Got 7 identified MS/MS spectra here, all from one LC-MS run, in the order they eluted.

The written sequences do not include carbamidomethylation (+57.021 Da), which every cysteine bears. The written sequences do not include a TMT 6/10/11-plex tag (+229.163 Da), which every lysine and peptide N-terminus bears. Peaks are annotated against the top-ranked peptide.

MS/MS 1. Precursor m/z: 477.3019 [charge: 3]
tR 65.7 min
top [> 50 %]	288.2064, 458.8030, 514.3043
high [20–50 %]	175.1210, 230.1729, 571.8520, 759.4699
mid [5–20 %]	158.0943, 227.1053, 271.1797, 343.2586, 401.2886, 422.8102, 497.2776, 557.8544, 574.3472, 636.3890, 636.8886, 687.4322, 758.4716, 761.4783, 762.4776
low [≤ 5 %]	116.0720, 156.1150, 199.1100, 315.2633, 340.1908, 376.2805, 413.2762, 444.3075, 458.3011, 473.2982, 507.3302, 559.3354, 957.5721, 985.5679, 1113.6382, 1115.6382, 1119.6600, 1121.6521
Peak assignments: 175.1210 (y1), 288.2064 (y2), 514.3043 (y4), 343.2586 (b1), 444.3075 (b2), 401.2886 (b3^2), 458.8030 (b4^2), 507.3302 (b5^2), 571.8520 (b6^2), 158.0943 (y1-17), 271.1797 (y2-17), 497.2776 (y4-17), 315.2633 (a1), 199.1100 (PE-28 internal), 227.1053 (PE internal), 340.1908 (PEL internal), 473.2982 (KD internal), 574.3472 (TKD internal), 230.1729 (intact tag)
First choice: LTKDPELR
Posterior probability: 0.99
Bonds covered: 7 of 7 | Species: Desulfitobacterium hafniense | Order taken from the database: none

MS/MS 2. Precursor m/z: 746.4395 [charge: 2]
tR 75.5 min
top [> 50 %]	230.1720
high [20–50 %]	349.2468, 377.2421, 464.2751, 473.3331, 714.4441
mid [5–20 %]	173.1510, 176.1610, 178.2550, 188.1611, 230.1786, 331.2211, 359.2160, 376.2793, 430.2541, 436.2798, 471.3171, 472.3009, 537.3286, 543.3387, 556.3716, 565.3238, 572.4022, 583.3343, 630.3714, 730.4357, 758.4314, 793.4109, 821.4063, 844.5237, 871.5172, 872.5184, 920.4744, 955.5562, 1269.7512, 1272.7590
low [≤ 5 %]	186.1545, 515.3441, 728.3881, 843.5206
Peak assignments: 376.2793 (y1), 572.4022 (y3), 464.2751 (b2), 821.4063 (b5), 920.4744 (b6), 436.2798 (a2), 793.4109 (a5), 230.1720 (intact tag)
First choice: SFNNEVPVK
Posterior probability: 0.95
Bonds covered: 4 of 8 | Species: Desulfitobacterium hafniense | Order taken from the database: S1-F2, N3-E5, P7-V8

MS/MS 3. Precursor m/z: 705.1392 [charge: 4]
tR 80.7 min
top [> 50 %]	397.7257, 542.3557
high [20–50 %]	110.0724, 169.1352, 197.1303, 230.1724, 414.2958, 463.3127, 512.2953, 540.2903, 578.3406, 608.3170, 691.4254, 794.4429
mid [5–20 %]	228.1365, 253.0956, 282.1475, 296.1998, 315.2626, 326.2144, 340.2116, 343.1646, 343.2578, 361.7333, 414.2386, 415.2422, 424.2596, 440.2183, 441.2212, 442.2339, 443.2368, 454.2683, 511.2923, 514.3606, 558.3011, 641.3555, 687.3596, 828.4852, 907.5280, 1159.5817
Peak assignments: 463.3127 (y2), 578.3406 (y3), 691.4254 (y4), 828.4852 (y5), 1159.5817 (y9), 343.2578 (b1), 414.2958 (b2), 542.3557 (b3), 340.2116 (b4^2), 794.4429 (b5), 397.7257 (b5^2), 907.5280 (b6), 454.2683 (b6^2), 315.2626 (a1), 514.3606 (a3), 169.1352 (PV-28 internal), 197.1303 (PV internal), 228.1365 (VQ internal), 253.0956 (HD internal), 296.1998 (PVV internal), 424.2596 (PVVQ internal), 110.0724 (imm. H), 230.1724 (intact tag)
First choice: IAQHDIPVVQINTGGGCHLDSK
Posterior probability: 0.99
Bonds covered: 11 of 21 | Species: Desulfitobacterium hafniense | Order taken from the database: P7-T13, G14-C17, S21-K22

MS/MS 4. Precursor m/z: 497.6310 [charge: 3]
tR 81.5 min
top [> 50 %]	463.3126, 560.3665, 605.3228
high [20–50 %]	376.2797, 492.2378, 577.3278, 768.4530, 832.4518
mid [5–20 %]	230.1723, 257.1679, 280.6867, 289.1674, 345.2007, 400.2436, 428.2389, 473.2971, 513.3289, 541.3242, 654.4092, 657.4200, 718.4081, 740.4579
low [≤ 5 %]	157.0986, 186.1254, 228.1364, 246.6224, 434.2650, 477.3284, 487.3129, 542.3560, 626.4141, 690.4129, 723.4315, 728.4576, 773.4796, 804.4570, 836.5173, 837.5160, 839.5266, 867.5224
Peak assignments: 376.2797 (y1), 463.3126 (y2), 560.3665 (y3), 280.6867 (y3^2), 773.4796 (y5), 345.2007 (b1), 492.2378 (b2), 605.3228 (b3), 718.4081 (b4), 832.4518 (b5), 542.3560 (y3-18), 428.2389 (b2-64), 541.3242 (b3-64), 654.4092 (b4-64), 768.4530 (b5-64), 867.5224 (b6-64), 577.3278 (a3), 690.4129 (a4), 804.4570 (a5), 228.1364 (LN internal), 230.1723 (intact tag)
First choice: DM(ox)ILNVPSK
Posterior probability: 0.99
Bonds covered: 8 of 8 | Species: Desulfitobacterium hafniense | Order taken from the database: none

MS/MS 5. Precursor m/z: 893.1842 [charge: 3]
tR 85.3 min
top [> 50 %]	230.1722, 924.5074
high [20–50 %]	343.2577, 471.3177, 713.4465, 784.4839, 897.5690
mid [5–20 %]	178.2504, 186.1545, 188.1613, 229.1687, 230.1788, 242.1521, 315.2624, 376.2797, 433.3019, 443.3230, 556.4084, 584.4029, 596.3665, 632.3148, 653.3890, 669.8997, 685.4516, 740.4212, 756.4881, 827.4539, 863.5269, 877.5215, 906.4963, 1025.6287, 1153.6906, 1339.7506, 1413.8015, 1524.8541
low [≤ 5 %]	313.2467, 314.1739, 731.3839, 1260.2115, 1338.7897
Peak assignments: 376.2797 (y1), 433.3019 (y2), 596.3665 (y3), 653.3890 (y4), 740.4212 (y5), 827.4539 (y6), 924.5074 (y7), 1338.7897 (y9), 669.8997 (y9^2), 1524.8541 (y11), 343.2577 (b1), 471.3177 (b2), 584.4029 (b3), 713.4465 (b4), 784.4839 (b5), 897.5690 (b6), 1025.6287 (b7), 1153.6906 (b8), 1339.7506 (b10), 877.5215 (b12^2), 906.4963 (y7-18), 315.2624 (a1), 443.3230 (a2), 556.4084 (a3), 685.4516 (a4), 756.4881 (a5), 242.1521 (QL internal), 314.1739 (LEA internal), 230.1722 (intact tag)
First choice: LQLEALQQGEGKPSSGYGK
Posterior probability: 0.99
Bonds covered: 16 of 18 | Species: Desulfitobacterium hafniense | Order taken from the database: G9-E10, G11-K12

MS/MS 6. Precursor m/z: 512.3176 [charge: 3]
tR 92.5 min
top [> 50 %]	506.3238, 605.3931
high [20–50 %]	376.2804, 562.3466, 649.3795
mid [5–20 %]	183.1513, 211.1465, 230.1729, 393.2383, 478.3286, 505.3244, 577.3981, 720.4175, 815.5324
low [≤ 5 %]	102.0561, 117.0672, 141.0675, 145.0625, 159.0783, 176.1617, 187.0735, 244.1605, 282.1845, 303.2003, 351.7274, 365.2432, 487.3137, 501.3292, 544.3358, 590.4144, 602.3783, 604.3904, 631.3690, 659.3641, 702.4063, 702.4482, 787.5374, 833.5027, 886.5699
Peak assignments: 376.2804 (y1), 505.3244 (y2), 562.3466 (y3), 649.3795 (y4), 720.4175 (y5), 833.5027 (y6), 393.2383 (b1), 506.3238 (b2), 605.3931 (b3), 702.4482 (b4), 815.5324 (b5), 886.5699 (b6), 487.3137 (y2-18), 244.1605 (y2-18^2), 544.3358 (y3-18), 631.3690 (y4-18), 702.4063 (y5-18), 365.2432 (a1), 478.3286 (a2), 577.3981 (a3), 787.5374 (a5), 117.0672 (SG-28 internal), 141.0675 (AS-18 internal), 145.0625 (SG internal), 159.0783 (AS internal), 183.1513 (PL-28 internal), 187.0735 (GE internal), 211.1465 (PL internal), 282.1845 (PLA internal), 102.0561 (imm. E), 230.1729 (intact tag)
First choice: YLVPLASGEK
Posterior probability: 0.99
Bonds covered: 9 of 9 | Species: Desulfitobacterium hafniense | Order taken from the database: none

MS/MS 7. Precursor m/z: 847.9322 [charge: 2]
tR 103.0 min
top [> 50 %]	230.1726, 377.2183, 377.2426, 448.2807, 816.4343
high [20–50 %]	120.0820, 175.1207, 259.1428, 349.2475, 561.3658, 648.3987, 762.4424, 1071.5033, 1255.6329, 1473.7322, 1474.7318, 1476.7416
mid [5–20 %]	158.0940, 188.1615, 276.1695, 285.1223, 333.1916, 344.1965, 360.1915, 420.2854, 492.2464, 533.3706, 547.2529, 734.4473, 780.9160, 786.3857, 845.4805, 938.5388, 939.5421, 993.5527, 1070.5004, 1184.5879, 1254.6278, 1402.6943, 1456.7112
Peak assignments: 175.1207 (y1), 276.1695 (y2), 377.2183 (y3), 492.2464 (y4), 786.3857 (y6), 377.2426 (b1), 448.2807 (b2), 561.3658 (b3), 648.3987 (b4), 762.4424 (b5), 158.0940 (y1-17), 259.1428 (y2-17), 360.1915 (y3-17), 1070.5004 (y9-64), 1254.6278 (y11-64), 845.4805 (b6-64), 349.2475 (a1), 420.2854 (a2), 533.3706 (a3), 734.4473 (a5), 120.0820 (imm. F), 230.1726 (intact tag)
First choice: FAISNM(ox)FFDTTR
Posterior probability: 0.99
Bonds covered: 10 of 11 | Species: Desulfitobacterium hafniense | Order taken from the database: none

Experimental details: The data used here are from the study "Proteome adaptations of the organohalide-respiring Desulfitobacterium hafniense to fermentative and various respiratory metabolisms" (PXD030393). The sample analysed here came from Desulfitobacterium hafniense DCB-2. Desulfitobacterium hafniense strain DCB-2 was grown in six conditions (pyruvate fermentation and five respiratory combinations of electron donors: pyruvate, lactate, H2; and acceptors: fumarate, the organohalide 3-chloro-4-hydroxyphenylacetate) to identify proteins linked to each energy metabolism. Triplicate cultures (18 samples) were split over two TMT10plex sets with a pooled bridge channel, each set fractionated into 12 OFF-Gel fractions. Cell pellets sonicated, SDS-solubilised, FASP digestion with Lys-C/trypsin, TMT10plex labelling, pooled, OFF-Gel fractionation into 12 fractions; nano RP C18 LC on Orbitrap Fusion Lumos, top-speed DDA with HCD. Experimental condition: strain: DCB-2; material: cells; extract: OFF-Gel peptide fraction; fraction: 07. Digestion: trypsin. Peptides were fragmented with HCD and the spectra were recorded on Orbitrap Fusion Lumos.